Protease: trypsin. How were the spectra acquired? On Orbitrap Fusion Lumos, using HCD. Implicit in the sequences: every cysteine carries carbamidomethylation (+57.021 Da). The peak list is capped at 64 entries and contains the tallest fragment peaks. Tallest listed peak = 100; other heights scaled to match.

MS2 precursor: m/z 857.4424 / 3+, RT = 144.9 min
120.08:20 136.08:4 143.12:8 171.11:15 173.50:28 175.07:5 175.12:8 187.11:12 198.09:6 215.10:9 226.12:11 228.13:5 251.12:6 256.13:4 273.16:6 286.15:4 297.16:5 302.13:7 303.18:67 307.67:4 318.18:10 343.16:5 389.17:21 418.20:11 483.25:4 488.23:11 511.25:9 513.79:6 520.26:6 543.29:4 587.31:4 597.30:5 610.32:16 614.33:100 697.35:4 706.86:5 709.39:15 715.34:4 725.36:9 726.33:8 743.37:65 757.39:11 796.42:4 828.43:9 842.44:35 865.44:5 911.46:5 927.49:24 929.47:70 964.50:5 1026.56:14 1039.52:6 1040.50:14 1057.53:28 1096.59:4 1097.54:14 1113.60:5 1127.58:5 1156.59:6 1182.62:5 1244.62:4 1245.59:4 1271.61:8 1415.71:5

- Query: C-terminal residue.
  R = arginine.

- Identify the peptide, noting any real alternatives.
  AVFPQN[Deamidated]GLVVSSVDVQSVEPVDQR, probability 95%

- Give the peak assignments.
  614.33 y5; 929.47 y8; 303.18 y2; 743.37 y6; 842.44 y7; 1057.53 y9; 927.49 b9; 389.17 internal-SSVD; 120.08 imm(F); 610.32 internal-PQN[Deamidated]GLV; 171.11 b2; 1026.56 b10; 1040.50 y9-NH3; 187.11 internal-VS; 226.12 internal-PQ; 418.20 y3; 318.18 b3; 828.43 b8; 215.10 internal-VD; 511.25 internal-PQN[Deamidated]GL; 725.36 y6-H2O; 143.12 a2; 1271.61 y11; 175.12 y1; 726.33 y6-NH3; 302.13 internal-SVD; 1156.59 y10; 1039.52 y9-H2O; 520.26 y9-H2O²⁺; 911.46 y8-H2O; 597.30 y5-NH3; 1182.62 b12-H2O; 1113.60 b11; 228.13 internal-VQ; 175.07 internal-SS; 343.16 internal-DVQ; 307.67 y5²⁺; 543.29 b5; 715.34 b7; 286.15 y2-NH3